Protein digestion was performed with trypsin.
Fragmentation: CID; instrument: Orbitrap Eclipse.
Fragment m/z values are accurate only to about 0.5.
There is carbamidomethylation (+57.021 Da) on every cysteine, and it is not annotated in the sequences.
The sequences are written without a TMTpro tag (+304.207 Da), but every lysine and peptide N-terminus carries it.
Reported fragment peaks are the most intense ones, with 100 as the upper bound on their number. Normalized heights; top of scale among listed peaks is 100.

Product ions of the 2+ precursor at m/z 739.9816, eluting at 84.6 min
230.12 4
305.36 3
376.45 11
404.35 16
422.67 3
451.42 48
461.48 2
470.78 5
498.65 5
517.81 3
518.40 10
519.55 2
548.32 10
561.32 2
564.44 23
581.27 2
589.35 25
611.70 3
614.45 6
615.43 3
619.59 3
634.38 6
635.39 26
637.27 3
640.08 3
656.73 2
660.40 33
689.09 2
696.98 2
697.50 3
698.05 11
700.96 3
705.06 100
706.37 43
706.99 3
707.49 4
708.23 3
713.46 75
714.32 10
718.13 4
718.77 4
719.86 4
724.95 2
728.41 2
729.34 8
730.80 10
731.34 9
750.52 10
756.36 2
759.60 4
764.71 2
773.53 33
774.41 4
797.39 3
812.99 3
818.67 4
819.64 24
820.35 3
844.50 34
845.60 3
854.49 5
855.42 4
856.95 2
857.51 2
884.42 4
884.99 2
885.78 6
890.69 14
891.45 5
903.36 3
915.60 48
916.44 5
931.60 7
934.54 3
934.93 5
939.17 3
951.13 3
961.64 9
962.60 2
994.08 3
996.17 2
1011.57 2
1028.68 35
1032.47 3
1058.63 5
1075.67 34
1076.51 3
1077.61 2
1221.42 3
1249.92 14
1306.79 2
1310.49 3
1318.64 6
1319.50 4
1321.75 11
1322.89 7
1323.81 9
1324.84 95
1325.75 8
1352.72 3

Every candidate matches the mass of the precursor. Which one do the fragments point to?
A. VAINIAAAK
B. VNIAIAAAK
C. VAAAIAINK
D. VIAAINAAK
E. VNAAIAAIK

Pick E, VNAAIAAIK.

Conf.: 99%
Labelled peaks: 376.45 a1, 404.35 b1, 451.42 y1, 518.40 b2, 519.55 b2 M+1, 561.32 a3, 564.44 y2, 589.35 b3, 635.39 y3, 660.40 b4, 706.37 y4, 730.80 prec-18(2+), 773.53 b5, 774.41 b5 M+1, 819.64 y5, 844.50 b6, 845.60 b6 M+1, 890.69 y6, 915.60 b7, 916.44 b7 M+1, 961.64 y7, 962.60 y7 M+1, 1011.57 b8-17, 1028.68 b8, 1075.67 y8, 1076.51 y8 M+1